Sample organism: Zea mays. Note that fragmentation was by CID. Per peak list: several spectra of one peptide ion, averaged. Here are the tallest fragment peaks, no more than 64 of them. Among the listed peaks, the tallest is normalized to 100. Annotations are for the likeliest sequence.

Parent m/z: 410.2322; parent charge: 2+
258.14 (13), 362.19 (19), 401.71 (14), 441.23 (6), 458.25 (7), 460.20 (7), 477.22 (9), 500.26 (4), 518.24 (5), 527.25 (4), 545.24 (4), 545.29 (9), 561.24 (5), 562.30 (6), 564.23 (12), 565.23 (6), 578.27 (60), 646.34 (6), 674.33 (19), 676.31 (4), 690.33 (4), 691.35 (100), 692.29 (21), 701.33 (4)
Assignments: y6 (691.35), y5 (578.27), y3 (362.19), y6-NH3 (674.33), precursor-NH3++ (401.71), y2-NH3 (258.14), y4 (477.22), b5 (545.29), y4-NH3 (460.20), b4 (458.25), b4-NH3 (441.23), y5-NH3 (561.24)
Match: KLTDSQK
ID confidence: 0.99
Monoisotopic mass: 818.4498 Da | Share of listed intensity explained: 77% | Backbone bonds with an ion: 5 of 6 | Stretches of unproven order: Q6-K7